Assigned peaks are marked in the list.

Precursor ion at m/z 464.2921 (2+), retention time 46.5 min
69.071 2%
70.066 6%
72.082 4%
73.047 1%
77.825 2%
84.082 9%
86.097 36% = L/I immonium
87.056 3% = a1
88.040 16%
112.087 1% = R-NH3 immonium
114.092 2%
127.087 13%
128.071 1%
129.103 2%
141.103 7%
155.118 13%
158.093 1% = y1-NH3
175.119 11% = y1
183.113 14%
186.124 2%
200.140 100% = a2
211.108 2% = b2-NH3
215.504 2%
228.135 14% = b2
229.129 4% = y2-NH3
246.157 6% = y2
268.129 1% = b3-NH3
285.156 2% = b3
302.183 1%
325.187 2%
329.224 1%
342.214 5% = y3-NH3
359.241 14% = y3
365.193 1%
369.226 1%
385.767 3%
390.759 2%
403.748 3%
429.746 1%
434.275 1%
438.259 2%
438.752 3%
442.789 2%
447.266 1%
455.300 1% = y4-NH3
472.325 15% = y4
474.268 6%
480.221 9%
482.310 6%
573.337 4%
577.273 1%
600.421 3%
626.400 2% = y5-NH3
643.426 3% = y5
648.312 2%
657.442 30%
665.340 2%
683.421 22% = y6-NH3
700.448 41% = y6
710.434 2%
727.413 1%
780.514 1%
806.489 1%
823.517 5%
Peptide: NIGK[+43.0058]ILAR
Confidence: highly likely
Competing matches: none found
Modifications: carbamylation on K4
Molecular formula: C40H74N14O11
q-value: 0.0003
Protein: Amidophosphoribosyltransferase (purF, A0A7J9PQM1)
Observed mass: 926.570 Da

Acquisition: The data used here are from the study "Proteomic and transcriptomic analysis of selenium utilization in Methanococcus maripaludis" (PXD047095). The material is from Methanococcus maripaludis. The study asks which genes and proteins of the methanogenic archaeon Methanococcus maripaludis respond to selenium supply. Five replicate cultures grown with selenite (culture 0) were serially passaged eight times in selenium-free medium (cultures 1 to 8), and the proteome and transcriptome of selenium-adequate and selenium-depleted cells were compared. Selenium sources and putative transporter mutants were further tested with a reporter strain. The sample: strain: JJ (DSM 2067); genome: CP026606; material: cells; medium: McSe medium. Protein cleavage by trypsin. Instrument: Q Exactive (fragmentation by HCD).